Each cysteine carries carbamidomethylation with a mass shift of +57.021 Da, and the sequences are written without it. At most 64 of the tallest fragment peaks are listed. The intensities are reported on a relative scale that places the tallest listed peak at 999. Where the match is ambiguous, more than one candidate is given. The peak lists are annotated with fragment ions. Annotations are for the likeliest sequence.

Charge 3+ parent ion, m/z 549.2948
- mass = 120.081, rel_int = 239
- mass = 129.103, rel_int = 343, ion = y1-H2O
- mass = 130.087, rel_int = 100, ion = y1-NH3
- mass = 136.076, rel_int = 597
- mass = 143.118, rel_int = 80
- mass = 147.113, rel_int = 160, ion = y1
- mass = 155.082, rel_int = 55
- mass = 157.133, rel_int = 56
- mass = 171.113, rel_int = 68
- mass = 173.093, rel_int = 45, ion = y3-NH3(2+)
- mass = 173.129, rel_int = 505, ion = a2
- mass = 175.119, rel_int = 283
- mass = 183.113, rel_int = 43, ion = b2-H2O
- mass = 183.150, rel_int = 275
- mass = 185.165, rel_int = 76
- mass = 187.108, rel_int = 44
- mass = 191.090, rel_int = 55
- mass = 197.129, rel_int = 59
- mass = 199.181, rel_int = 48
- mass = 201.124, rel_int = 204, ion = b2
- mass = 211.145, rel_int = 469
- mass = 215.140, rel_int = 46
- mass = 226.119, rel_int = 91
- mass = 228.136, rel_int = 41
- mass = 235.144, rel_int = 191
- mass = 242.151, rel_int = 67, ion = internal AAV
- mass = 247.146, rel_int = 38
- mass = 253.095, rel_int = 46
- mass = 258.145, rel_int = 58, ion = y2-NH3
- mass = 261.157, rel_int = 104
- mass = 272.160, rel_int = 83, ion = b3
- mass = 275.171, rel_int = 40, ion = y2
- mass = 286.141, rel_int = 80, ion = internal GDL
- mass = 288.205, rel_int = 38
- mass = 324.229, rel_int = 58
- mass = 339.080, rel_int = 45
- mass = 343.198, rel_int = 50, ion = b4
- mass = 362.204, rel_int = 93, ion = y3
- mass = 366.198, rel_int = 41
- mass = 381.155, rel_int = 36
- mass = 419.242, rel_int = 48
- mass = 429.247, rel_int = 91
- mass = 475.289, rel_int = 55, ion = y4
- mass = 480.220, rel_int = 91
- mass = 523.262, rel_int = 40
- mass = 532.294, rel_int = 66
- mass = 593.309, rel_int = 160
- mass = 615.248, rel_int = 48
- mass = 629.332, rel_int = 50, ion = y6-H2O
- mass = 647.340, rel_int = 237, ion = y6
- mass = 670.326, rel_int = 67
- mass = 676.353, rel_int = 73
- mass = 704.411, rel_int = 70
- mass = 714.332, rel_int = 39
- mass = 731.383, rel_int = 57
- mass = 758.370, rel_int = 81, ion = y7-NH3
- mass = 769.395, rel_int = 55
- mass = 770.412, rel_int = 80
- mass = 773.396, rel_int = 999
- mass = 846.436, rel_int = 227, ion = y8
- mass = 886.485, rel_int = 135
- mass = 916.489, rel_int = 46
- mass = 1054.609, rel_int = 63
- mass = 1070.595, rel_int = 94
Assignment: SIAAVATSVAQGDLSQK (high)
Elemental formula: C69H120N20O26
Neutral mass: 1644.863 Da

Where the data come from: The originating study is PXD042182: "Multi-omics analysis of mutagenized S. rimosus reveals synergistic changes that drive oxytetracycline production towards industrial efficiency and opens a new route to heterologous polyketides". The sample comes from Streptomyces rimosus subsp. rimosus. The protease used was trypsin. Instrument | Q Exactive HF. Fragment peaks have been charge-reduced to 1+ wherever their charge could be determined.